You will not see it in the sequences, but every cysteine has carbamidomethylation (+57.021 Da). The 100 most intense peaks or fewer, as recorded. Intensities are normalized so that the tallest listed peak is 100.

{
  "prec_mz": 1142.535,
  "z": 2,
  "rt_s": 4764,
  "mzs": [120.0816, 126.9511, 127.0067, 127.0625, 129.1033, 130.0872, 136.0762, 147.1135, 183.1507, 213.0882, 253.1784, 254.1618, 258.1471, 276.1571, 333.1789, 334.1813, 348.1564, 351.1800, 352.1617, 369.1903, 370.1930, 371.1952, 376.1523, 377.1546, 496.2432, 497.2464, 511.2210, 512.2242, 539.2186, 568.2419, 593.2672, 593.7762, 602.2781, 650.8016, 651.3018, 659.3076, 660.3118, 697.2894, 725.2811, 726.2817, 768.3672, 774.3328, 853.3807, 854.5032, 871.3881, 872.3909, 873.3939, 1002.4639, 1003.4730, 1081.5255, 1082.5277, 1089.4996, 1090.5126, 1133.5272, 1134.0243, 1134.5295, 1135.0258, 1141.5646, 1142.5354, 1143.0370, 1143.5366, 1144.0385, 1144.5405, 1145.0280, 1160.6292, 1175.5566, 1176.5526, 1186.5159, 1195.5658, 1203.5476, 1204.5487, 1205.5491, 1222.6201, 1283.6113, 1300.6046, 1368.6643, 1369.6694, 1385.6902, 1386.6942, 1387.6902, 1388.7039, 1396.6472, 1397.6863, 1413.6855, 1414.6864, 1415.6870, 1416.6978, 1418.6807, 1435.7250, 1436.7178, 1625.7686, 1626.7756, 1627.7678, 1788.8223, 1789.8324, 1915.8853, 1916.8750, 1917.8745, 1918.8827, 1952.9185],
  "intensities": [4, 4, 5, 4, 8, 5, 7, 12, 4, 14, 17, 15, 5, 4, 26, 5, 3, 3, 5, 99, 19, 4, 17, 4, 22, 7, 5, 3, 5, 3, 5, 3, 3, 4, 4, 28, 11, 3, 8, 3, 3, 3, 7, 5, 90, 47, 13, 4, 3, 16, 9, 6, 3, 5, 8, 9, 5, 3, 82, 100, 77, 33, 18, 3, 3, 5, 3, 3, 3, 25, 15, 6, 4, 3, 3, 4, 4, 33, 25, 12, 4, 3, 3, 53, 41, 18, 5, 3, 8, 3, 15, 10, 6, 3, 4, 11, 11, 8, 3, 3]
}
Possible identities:
* RPDPSSQSFSNPIPDYYGEK: firm
Chemical formula: C101H146N26O35
Matched intensity: 91%
Cleavages seen: 14 of 19
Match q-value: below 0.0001
Source protein: Presequence translocated-associated motor subunit PAM17, mitochondrial (PAM17, Q5AEM8)
Residues: 141-160
Precursor neutral mass: 2283.055 Da
Order taken from the database: R1-P2, P4-Q7, S8-F9
Fragment assignments: 1143.0370 = precursor²⁺ iso1, 369.1903 = b3, 871.3881 = y7, 1142.5354 = precursor²⁺, 1143.5366 = precursor²⁺ iso2, 1413.6855 = b13, 872.3909 = y7 iso1, 1414.6864 = b13 iso1, 1144.0385 = precursor²⁺ iso3, 1385.6902 = a13, 659.3076 = y5, 333.1789 = y3, 1386.6942 = a13 iso1, 1203.5476 = b11, 496.2432 = y4, 370.1930 = b3 iso1, 1415.6870 = b13 iso2, 376.1523 = int PDY, 1081.5255 = y9, 1204.5487 = b11 iso1, 254.1618 = b2, 1625.7686 = b15, 213.0882 = int PD, 873.3939 = y7 iso2, 1387.6902 = a13 iso2, 147.1135 = y1, 1916.8750 = y17 iso1, 660.3118 = y5 iso1, 1915.8853 = y17, 1626.7756 = b15 iso1, 1134.5295 = precursor-NH3²⁺ iso1, 1082.5277 = y9 iso1, 725.2811 = int PDYYGE, 129.1033 = y1-H2O, 1134.0243 = precursor-NH3²⁺, 1917.8745 = y17 iso2, 497.2464 = y4 iso1, 853.3807 = y7-H2O, 136.0762 = imm Y, 1089.4996 = b10, 1205.5491 = b11 iso2, 1627.7678 = b15 iso2, 1416.6978 = b13 iso3, 1135.0258 = precursor-NH3²⁺ iso2, 352.1617 = b3-NH3, 130.0872 = y1-NH3, 258.1471 = y2-H2O, 1133.5272 = precursor-H2O²⁺, 334.1813 = y3 iso1, 1175.5566 = a11, 539.2186 = int PDYY, 593.2672 = b11-H2O²⁺, 650.8016 = b12²⁺, 1002.4639 = b9, 276.1571 = y2, 1388.7039 = a13 iso3, 377.1546 = int PDY iso1, 120.0816 = imm F, 371.1952 = b3 iso2, 1789.8324 = b16 iso1, 651.3018 = b12²⁺ iso1, 726.2817 = int PDYYGE iso1, 1300.6046 = b12, 1090.5126 = b10 iso1, 1003.4730 = b9 iso1, 1788.8223 = b16, 774.3328 = y6, 1918.8827 = y17 iso3, 1396.6472 = b13-NH3, 1176.5526 = a11 iso1, 1186.5159 = b11-NH3, 768.3672 = b7, 602.2781 = b11²⁺, 1195.5658 = y10, 351.1800 = b3-H2O

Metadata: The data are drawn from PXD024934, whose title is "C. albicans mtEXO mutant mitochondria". organism=Candida albicans. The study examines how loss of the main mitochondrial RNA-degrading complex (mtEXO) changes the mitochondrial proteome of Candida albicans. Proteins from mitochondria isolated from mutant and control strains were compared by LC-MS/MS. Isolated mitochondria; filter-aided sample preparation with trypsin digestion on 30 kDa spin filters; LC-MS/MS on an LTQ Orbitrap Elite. Recorded for this sample: material: isolated mitochondria; extract: FASP trypsin digest. Cleavage enzyme: trypsin. Acquired on LTQ Orbitrap Elite with HCD.